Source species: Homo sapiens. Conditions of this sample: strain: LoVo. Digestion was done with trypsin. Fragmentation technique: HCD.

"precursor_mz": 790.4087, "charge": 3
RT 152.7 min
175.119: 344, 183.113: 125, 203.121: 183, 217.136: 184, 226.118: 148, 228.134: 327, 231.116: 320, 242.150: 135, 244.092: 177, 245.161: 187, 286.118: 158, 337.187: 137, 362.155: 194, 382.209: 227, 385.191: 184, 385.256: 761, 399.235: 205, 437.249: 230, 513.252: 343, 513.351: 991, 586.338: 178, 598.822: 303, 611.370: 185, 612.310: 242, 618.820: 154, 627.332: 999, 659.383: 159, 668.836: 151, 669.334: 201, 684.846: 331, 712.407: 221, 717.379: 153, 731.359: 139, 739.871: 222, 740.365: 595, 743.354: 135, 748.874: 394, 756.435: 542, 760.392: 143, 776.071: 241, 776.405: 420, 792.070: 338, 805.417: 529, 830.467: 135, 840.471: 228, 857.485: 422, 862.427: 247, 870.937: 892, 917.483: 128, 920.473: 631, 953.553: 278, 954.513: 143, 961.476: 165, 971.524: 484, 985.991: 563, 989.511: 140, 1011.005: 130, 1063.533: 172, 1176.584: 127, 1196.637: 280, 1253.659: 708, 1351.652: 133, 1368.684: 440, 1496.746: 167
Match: [Carbamyl]-AGVKMVMIQDGPQNTGADKPLR 0.90; else AGVK[Carbamyl]MVMIQDGPQNTGADKPLR 0.10
Too few site-determining ions to place the modification firmly.
Mods: carbamylation on the N-terminus; Monoisotopic mass: 2368.1991 Da; Explained intensity: 68%; Organism: Homo sapiens; Stretches of unproven order: A1-K4, P12-Q13, G16-D18, P20-L21
Annotation under the best match:
175.119,y1
203.121,internal-MV-CO
226.118,internal-PQ
231.116,internal-MV
242.150,internal-IQ
244.092,internal-QD
362.155,internal-MVM
382.209,b4-NH3
385.256,y3
399.235,b4
513.252,b5-NH3
513.351,y4
598.822,y11++
618.820,y12-NH3++
627.332,y12++
684.846,y13++
739.871,y14-H2O++
740.365,y14-NH3++
743.354,b7-NH3
748.874,y14++
756.435,y7
805.417,y15++
857.485,y8
870.937,y16++
920.473,y17++
971.524,y9
985.991,y18++
1196.637,y11
1253.659,y12
1351.652,y13-NH3
1368.684,y13
1496.746,y14